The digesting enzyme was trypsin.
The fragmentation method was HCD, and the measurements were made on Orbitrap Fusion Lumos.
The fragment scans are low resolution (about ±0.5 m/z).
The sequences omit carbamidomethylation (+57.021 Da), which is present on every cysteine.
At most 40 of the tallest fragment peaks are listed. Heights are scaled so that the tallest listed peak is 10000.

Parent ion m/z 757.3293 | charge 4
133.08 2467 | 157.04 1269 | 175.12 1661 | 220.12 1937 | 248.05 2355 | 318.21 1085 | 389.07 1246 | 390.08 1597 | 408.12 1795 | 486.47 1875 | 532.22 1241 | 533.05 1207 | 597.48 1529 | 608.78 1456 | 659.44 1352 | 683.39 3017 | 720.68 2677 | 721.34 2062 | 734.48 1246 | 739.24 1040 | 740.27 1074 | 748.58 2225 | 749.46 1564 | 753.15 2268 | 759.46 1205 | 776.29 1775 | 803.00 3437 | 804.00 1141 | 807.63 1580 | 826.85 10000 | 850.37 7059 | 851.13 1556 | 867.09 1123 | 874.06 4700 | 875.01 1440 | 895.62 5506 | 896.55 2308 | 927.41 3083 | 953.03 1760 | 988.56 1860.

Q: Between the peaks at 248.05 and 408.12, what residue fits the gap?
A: The difference is 160.07, which corresponds to cysteine (C) with carbamidomethylation, residue mass 160.03.

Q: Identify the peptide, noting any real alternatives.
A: CSCAAGFLLAADGKHCEDVNECETRR
ID confidence: almost certain

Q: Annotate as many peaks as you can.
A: 826.85 y21+++, 850.37 y6, 895.62 y14++, 874.06 y23+++, 803.00 y12++, 927.41 y24+++, 683.39 y17+++, 133.08 a1, 248.05 b2, 753.15 prec-H2O++++, 721.34 y5, 220.12 a2, 988.56 y16++, 408.12 b3, 953.03 y15++, 175.12 y1, 390.08 b3-H2O, 807.63 y20+++, 597.48 y14+++, 659.44 y16+++, 734.48 y11++, 532.22 y8++ or b5-H2O, 867.09 y13++